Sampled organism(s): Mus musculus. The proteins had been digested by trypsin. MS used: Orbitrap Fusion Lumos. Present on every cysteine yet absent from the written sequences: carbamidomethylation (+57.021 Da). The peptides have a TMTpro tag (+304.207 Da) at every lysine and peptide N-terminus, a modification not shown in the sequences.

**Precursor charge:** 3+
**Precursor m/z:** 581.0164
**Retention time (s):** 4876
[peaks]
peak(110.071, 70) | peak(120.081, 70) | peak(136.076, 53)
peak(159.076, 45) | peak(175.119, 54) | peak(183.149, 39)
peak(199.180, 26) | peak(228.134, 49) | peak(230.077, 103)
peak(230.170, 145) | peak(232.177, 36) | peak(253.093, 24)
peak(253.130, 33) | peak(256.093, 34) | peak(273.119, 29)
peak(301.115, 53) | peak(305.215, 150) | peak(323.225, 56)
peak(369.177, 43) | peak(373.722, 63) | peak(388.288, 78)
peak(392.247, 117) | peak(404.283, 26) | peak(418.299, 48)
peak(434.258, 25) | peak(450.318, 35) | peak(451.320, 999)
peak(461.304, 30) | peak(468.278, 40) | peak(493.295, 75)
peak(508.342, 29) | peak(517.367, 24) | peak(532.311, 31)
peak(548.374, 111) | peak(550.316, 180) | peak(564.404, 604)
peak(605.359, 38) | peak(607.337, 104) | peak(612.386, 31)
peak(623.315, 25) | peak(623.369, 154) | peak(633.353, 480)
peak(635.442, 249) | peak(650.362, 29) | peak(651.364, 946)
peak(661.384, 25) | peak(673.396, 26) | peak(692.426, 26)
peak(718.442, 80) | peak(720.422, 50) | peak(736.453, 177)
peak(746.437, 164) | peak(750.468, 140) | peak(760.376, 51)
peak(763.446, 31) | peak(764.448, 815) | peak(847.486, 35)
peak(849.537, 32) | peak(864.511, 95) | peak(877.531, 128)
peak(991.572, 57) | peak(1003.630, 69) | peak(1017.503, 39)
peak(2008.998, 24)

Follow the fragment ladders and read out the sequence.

Since the precursor at m/z 581.0164 has charge 3+, its neutral mass is 1740.027 Da.

Series: y; read from: C-terminus; start: water plus a proton (19.018):
y1 451.320: +432.302 = K(+304.21)
y2 564.404: +113.084 = L/I
y3 635.442: +71.038 = A
y4 750.468: +115.026 = a gap consistent with D
y5 864.511: +114.043 = N
Intact peptide (MH+) less the final y ion: 876.52 = an unassigned stretch

b-ion ladder, read starting at the N-terminus, from a single proton (1.007):
b1 392.247: +391.240 = S with the terminal +304.21
b2 493.295: +101.048 = T
b3 550.316: +57.021 = G
b4 651.364: +101.048 = T
b5 764.448: +113.084 = L/I
b6 877.531: +113.083 = L/I
b7 991.572: +114.041 = N

That gives STGTLLN[gap 115.026]ALK; these steps do not settle the rest. Leu and Ile weigh the same, so both are written L.

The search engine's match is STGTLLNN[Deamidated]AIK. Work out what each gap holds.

115.026: N[Deamidated], 115.027 by calculation
The whole peptide comes to 1740.028 Da, against 1740.027 measured.

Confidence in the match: 99%
Ion assignments: 451.32 y1+, 564.40 y2+, 635.44 y3+, 750.47 y4+, 864.51 y5+, 392.25 b1+, 493.30 b2+, 550.32 b3+, 651.36 b4+, 764.45 b5+, 877.53 b6+, 991.57 b7+, 847.49 y5-NH3+, 633.35 b4-H2O+, 746.44 b5-H2O+, 623.37 a4+, 736.45 a5+, 849.54 a6+, 159.08 internal-TG, 228.13 internal-LN, 230.08 internal-NN[Deamidated], 301.12 internal-NN[Deamidated]A, 305.22 whole tag